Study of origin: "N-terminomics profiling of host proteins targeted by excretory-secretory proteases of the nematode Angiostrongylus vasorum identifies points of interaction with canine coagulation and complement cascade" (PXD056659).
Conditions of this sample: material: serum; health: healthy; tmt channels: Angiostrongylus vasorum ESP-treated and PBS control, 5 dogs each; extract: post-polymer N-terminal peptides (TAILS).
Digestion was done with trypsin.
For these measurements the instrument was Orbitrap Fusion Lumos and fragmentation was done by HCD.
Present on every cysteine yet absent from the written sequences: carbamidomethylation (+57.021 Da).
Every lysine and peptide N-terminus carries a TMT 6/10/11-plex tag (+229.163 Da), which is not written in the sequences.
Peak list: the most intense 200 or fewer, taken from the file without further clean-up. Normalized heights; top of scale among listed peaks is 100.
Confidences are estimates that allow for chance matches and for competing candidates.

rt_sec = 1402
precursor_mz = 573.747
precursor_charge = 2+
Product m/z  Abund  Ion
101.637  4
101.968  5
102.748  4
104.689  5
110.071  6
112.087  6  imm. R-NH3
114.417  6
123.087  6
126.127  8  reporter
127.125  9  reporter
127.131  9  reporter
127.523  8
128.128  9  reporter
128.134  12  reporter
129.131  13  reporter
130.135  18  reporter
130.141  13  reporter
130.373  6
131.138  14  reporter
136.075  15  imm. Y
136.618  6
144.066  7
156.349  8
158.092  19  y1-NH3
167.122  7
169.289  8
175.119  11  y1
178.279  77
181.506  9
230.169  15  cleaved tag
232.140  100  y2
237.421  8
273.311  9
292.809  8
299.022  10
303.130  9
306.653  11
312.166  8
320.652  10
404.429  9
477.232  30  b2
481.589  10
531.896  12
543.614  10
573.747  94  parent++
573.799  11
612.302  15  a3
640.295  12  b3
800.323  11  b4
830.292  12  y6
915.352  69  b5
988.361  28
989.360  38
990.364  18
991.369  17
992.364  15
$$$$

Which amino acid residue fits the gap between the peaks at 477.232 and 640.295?
Observed difference: 163.063. Matching residue: tyrosine (Y). Residue mass: 163.063.

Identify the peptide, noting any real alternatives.
SCYCDGR (confidence 99%)

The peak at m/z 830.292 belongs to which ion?
The annotation at m/z 830.292 is y6, which stands for the last 6 residues (CYCDGR), charge 1+.

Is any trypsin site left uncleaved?
Count: 0.

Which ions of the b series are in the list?
b2, b3, b4 and b5.

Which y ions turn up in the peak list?
y1, y2 and y6.